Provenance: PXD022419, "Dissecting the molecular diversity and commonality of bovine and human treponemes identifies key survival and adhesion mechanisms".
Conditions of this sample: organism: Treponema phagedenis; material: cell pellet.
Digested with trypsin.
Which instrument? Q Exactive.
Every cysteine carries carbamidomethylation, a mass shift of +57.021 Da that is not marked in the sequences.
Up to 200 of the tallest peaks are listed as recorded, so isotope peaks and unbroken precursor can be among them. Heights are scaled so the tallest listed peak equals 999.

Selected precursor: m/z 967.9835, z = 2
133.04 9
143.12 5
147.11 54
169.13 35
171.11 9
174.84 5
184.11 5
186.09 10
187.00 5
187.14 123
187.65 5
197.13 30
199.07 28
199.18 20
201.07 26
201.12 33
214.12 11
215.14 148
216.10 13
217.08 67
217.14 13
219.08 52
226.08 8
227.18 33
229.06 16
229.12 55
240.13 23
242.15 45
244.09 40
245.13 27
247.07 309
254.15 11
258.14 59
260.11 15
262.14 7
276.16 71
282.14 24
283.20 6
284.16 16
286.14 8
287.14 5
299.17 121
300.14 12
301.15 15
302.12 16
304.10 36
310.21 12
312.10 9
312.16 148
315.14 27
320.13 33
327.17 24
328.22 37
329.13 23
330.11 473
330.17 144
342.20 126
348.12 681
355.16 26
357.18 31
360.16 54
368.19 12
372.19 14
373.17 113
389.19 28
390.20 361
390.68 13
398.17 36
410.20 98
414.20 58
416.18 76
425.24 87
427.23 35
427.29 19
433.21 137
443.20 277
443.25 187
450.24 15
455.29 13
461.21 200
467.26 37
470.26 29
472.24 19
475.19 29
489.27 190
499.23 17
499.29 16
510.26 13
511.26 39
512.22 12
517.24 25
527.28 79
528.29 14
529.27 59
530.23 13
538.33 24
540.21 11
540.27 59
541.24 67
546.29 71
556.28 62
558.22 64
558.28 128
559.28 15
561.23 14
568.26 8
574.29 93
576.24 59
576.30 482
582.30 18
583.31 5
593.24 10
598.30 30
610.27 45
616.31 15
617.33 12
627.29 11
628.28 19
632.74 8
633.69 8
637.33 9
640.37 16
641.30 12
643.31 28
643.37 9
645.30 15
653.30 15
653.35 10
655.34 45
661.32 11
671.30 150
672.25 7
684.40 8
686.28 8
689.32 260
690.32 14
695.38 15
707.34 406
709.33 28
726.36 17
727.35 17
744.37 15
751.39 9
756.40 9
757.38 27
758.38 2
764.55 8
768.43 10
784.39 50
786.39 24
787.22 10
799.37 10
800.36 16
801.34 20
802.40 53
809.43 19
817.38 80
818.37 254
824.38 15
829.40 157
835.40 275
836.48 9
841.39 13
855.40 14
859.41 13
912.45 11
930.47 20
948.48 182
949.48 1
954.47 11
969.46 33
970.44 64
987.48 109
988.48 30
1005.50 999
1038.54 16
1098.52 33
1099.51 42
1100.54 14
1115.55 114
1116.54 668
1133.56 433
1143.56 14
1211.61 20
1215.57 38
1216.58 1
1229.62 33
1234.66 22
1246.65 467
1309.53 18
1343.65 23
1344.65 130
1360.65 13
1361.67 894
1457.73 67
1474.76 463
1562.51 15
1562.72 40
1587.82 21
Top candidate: MDTLLDIQGLQMSVNEK [confident, 99%]
Calculated mass: 1933.9489 Da | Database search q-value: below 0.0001 | From protein: Component of SufBCD complex, ATP-binding component of ABC superfamily (sufC, A0A0B7GTI4) | Position in protein: 1-17
Fragment annotation:
- y9, 1005.50
- y12, 1361.67
- b3, 348.12
- y10-NH3, 1116.54
- y5, 576.30
- b3-H2O, 330.11
- y11, 1246.65
- y13, 1474.76
- y10, 1133.56
- y6, 707.34
- y3, 390.20
- b2, 247.07
- b4-H2O, 443.20
- y7, 835.40
- b6, 689.32
- y7-NH3, 818.37
- b4, 461.21
- y4, 489.27
- internal-DTLL, 443.25
- y8, 948.48
- b6-H2O, 671.30
- internal-TL, 215.14
- internal-DTL-H2O, 312.16
- internal-DTL, 330.17
- a4, 433.21
- y12-NH3, 1344.65
- internal-LLD, 342.20
- internal-TL-CO, 187.14
- internal-IQG, 299.17
- y10-H2O, 1115.55
- y3-NH3, 373.17
- b9, 987.48
- b5, 574.29
- y7-H2O, 817.38
- a5, 546.29
- y2, 276.16
- internal-DT, 217.08
- y13-NH3, 1457.73
- b5-H2O, 556.28
- y2-H2O, 258.14
- internal-DIQG, 414.20
- internal-LD, 229.12
- y1, 147.11
- b7, 802.40
- a2, 219.08
- b7-H2O, 784.39
- internal-IQ, 242.15
- internal-NE, 244.09
- internal-TLL, 328.22
- internal-QGLQ, 427.23
- a3, 320.13
- internal-LL, 227.18
- y11-NH3, 1229.62
- internal-LD-CO, 201.12
- internal-DIQ, 357.18
- internal-TL-H2O, 197.13
- b9 13C, 988.48
- internal-LDIQ, 470.26
- internal-DT-H2O, 199.07
- y12-H2O, 1343.65
- internal-LL-CO, 199.18
- b8, 930.47
- y4-NH3, 472.24
- b2-H2O, 229.06
- y5-NH3, 559.28
- internal-QM, 260.11
- internal-SVN, 301.15
- b6 13C, 690.32
- y3-H2O, 372.19
- internal-NE-CO, 216.10
- internal-LLDI, 455.29
- internal-TLL-H2O, 310.21
- b8-H2O, 912.45
- internal-VN, 214.12
- a6, 661.32
- internal-QG, 186.09
- internal-GL, 171.11
- internal-NE-H2O, 226.08
- internal-GL-CO, 143.12
- y8 13C, 949.48